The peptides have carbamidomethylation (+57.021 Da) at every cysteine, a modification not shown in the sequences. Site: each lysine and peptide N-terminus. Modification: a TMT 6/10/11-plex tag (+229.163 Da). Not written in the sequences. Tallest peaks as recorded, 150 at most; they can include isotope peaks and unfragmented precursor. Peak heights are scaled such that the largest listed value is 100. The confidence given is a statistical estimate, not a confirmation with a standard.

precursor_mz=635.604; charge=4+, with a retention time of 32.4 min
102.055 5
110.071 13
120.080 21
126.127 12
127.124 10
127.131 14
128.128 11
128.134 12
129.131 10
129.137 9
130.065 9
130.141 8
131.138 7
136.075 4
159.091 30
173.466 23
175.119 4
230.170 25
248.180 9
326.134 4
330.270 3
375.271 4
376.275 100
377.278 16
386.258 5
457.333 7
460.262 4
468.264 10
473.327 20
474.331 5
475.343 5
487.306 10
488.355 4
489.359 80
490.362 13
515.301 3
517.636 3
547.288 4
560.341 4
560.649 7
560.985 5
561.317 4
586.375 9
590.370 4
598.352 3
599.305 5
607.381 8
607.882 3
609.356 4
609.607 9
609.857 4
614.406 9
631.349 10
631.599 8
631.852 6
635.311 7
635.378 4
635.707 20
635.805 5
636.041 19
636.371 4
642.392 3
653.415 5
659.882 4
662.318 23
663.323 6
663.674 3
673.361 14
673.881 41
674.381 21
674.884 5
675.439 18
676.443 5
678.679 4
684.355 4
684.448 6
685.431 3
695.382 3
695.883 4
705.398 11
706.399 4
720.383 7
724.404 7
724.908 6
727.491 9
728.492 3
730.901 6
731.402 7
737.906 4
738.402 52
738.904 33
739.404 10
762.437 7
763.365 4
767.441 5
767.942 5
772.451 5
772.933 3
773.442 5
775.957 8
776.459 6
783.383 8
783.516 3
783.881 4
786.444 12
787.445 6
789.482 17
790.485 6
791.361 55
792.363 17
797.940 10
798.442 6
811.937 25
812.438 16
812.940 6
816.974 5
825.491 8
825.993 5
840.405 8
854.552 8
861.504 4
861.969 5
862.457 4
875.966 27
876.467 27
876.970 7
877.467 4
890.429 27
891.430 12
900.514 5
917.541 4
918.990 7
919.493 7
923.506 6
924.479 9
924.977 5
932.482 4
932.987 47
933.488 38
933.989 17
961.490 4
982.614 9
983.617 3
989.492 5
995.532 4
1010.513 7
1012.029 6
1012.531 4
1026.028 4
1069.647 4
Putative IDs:
- TESDEVVKEFQNWIK | firm, 99%
PTMs: only the fixed ones
Elemental formula: C107[13C]12H186N23[15N]3O34
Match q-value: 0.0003
From protein: alpha-amylase (CTHT_0020660, G0S3D9)
Precursor neutral mass: 2538.387 Da
Order not fixed by the main ion series: T1-E2
What each peak is:
102.055	immonium E
120.080	immonium F
126.127	reporter ion
127.124	reporter ion
127.131	reporter ion
128.128	reporter ion
128.134	reporter ion
129.131	reporter ion
129.137	reporter ion
130.141	reporter ion
131.138	reporter ion
159.091	immonium W
230.170	tag ion
376.275	y1
377.278	y1 isotope
457.333	int VK
460.262	b2
487.306	int KE
489.359	y2
490.362	y2 isotope
517.636	y8+++
547.288	b3
586.375	int VKE
631.349	p-NH3++++
631.599	p-NH3++++ isotope
631.852	p-NH3++++ 2nd isotope
662.318	b4
663.323	b4 isotope
673.881	b8++
674.381	b8++ isotope
674.884	b8++ 2nd isotope
675.439	y3
676.443	y3 isotope
738.402	b9++
738.904	b9++ isotope
739.404	b9++ 2nd isotope
762.437	int KEFQ
763.365	a5
767.441	y8-NH3++
767.942	y8-NH3++ isotope
772.451	y4-NH3
775.957	y8++
776.459	y8++ isotope
789.482	y4
790.485	y4 isotope
791.361	b5
792.363	b5 isotope
811.937	b10++
812.438	b10++ isotope
812.940	b10++ 2nd isotope
816.974	y9-NH3++
825.491	y9++
825.993	y9++ isotope
875.966	b11++
876.467	b11++ isotope
876.970	b11++ 2nd isotope
877.467	b11++ 3rd isotope
890.429	b6
891.430	b6 isotope
900.514	y5-NH3
917.541	y5
924.479	b12-NH3++
924.977	b12-NH3++ isotope
932.987	b12++
933.488	b12++ isotope
933.989	b12++ 2nd isotope
989.492	b7
1026.028	b13++
Further peaks fit a co-eluting peptide: LVLEVAQHLGENVVR, charge 3, m/z 635.71; its peaks: y1 175.119, y6 673.361, b4 684.448, b5 783.516, y7 786.444, b6 854.552, y8 923.506, b7 982.614

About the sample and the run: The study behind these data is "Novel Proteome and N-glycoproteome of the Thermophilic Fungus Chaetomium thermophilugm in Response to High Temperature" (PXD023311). Species: Thermochaetoides thermophila. Sample details: strain: CGMCC 3.17990; material: mycelium; medium: CCM medium; time: 3 days growth; temperature: 30, 50 and 55 °C mixed in one TMT set; fraction: 18. Digestion of the proteins employed trypsin. Instrument used: Q Exactive Plus. Fragmentation used: HCD.